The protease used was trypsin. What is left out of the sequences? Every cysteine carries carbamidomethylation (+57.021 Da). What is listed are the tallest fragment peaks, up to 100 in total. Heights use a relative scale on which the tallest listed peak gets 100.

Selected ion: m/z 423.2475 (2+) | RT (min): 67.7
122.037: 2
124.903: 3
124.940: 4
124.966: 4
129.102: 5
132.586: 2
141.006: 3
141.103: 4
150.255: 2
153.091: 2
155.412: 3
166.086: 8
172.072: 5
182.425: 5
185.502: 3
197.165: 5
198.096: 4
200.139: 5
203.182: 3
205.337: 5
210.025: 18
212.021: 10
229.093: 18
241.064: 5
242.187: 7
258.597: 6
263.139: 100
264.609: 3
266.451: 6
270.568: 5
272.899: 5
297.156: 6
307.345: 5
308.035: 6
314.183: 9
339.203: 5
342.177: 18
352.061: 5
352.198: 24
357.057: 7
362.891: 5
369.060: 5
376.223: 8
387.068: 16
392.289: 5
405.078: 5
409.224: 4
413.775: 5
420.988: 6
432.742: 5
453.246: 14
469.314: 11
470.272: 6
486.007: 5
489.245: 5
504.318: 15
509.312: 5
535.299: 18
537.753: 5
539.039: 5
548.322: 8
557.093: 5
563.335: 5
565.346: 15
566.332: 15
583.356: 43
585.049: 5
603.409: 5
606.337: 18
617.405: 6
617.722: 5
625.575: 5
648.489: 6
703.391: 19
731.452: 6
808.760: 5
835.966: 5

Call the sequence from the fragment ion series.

The 2+ precursor at m/z 423.2475 corresponds to a neutral mass of 844.480 Da.

y series (read from the C-terminus; start 19.018, water plus a proton):
y1 166.086: +147.068 = F
y2 263.139: +97.053 = P
y3 376.223: +113.084 = L/I
y4 504.318: +128.095 = K
y5 617.405: +113.087 = L/I
y6 731.452: +114.047 = N
From the final y ion to the whole peptide (MH+): 114.04 = a mass that would fit N, or G + G

b series from the N-terminal end, starting value H+ (1.007):
b ion 229.093: +228.086 = tentatively M + P, or N + N, order unknown
b ion 342.177: +113.084 = L/I
b ion 470.272: +128.095 = K
b ion 583.356: +113.084 = L/I
Mass difference, last b ion to MH+ minus H2O: 244.12 = tentatively F + P, or L/I + M, order unknown

So far the sequence reads {114.04}NLKLPF, with masses in place of the unread parts. Read L as L or I.

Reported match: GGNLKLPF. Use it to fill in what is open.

GG weighs 114.043, for the gap of 114.04.
The peptide's calculated mass is 844.481 Da.

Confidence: very strong
Assigned peaks: y1 166.086; y2 263.139; y3 376.223; y4 504.318; y5 617.405; y6 731.452; b3 229.093; b4 342.177; b5 470.272; b6 583.356; b5-NH3 453.246; b6-H2O 565.346; b6-NH3 566.332; a4 314.183; int GN 172.072; int LK 242.187; int NLKL 469.314